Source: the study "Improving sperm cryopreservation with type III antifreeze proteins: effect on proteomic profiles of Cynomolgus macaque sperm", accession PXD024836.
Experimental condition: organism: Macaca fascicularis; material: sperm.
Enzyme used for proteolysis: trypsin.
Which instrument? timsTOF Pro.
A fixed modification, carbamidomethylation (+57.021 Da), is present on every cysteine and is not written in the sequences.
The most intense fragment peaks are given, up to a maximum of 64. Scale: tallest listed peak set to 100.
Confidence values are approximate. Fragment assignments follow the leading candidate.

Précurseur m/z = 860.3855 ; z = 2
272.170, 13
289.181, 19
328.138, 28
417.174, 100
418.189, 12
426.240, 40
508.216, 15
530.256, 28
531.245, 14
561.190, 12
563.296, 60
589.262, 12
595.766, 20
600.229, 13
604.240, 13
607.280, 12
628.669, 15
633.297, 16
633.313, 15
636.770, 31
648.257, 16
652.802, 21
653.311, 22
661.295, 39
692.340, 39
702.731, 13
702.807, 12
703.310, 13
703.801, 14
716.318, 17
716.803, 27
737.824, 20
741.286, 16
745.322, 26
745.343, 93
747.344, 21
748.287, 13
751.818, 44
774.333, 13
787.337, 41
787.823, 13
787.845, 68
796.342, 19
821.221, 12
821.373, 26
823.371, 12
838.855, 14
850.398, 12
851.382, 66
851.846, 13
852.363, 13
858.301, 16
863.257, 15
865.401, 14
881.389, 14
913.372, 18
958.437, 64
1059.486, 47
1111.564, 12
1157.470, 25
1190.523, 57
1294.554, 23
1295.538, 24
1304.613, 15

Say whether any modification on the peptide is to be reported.
The answer is no.

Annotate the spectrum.
289.181 = y3, 426.240 = y4, 563.296 = y5, 692.340 = y6, 821.373 = y7, 958.437 = y8, 1059.486 = y9, 1190.523 = y10, 595.766 = y10 2+, 745.343 = y12 2+, 417.174 = b3, 530.256 = b4, 661.295 = b5, 1157.470 = b9, 751.818 = b12 2+, 787.337 = b13 2+, 881.389 = b7-H2O, 633.297 = a5, 851.382 = p-H2O 2+, 787.845 = b13 2+ isotope

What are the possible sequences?
TEWIMTHEEHHAAK, probability 99%

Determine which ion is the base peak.
m/z 417.174, ion b3, the first 3 residues (TEW), charge 1+.

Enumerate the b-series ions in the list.
b3, b4, b5, b9, b12 and b13.

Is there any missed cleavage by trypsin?
None present.

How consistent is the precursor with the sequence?
Using the theoretical m/z of 860.3990, one obtains an error of -15.7 ppm.